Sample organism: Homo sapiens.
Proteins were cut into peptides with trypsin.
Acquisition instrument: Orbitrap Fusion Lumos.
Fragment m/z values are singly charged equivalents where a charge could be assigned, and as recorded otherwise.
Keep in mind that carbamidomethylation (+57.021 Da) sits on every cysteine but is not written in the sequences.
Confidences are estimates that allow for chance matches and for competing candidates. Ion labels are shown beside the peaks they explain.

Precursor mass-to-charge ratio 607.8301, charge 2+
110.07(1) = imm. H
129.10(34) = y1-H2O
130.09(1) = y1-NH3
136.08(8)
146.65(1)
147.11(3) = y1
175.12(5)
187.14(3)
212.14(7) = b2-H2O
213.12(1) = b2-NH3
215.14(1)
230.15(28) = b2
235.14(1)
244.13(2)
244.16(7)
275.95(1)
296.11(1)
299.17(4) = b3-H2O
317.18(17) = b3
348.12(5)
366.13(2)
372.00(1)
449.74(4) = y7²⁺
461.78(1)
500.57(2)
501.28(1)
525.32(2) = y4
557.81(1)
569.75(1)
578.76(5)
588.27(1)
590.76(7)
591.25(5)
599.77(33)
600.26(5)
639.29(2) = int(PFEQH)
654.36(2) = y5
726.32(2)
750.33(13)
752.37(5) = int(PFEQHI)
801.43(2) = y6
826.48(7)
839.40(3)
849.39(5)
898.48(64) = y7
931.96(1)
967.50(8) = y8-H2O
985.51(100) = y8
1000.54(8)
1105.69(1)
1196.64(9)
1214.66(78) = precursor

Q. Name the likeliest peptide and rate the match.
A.
- TKSPFEQHIK (prob. 0.99)

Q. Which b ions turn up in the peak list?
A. b2 and b3.

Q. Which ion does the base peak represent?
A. You are looking at y8 at m/z 985.51, which corresponds to the last 8 residues (SPFEQHIK), charge 1+.